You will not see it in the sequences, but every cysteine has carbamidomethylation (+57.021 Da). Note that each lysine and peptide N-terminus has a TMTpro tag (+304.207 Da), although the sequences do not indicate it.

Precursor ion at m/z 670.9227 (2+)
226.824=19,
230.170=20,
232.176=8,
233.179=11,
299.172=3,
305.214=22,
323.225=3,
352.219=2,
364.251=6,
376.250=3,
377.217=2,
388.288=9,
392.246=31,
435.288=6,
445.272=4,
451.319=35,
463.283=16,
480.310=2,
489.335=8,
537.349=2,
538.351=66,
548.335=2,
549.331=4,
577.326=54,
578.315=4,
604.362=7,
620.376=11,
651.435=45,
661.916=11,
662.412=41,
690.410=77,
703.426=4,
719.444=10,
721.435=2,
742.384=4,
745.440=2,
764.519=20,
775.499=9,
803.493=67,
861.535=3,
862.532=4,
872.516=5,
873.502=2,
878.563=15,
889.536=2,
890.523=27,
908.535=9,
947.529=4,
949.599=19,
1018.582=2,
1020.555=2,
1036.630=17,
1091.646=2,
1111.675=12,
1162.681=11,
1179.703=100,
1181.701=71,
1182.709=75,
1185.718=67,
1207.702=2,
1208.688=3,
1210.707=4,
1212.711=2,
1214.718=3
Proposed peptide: SANLLSK [99%]
Elemental formula: C47[13C]14H107N11[15N]4O17 | Mass error: -0.9 ppm | Matched intensity: 53% | Protein: ATP-dependent Clp protease ATP-binding subunit ClpX (clpX, Q6MH12) | Taxon: Bdellovibrio bacteriovorus | Measured neutral mass: 1339.831 Da
Peak labels: b4 at 690.410 | b5 at 803.493 | y2 at 538.351 | b3 at 577.326 | y3 at 651.435 | precursor-NH3^2 at 662.412 | y1 at 451.319 | b1 at 392.246 | b6 at 890.523 | cleaved tag at 305.214 | y4 at 764.519 | y6 at 949.599 | b2 at 463.283 | y5 at 878.563 | precursor-H2O^2 at 661.916 | a5 at 775.499 | a2 at 435.288 | a1 at 364.251 | b6-H2O at 872.516 | a3 at 549.331 | b2-H2O at 445.272 | a6 at 862.532 | y5-NH3 at 861.535 | int. ANL at 299.172 | b6-NH3 at 873.502

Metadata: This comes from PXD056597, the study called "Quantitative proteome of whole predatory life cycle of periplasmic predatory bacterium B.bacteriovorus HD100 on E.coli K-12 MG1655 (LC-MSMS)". The origin of the sample is Bdellovibrio bacteriovorus HD100. The proteins underwent trypsin digestion. The instrument in this experiment was Orbitrap Fusion Lumos.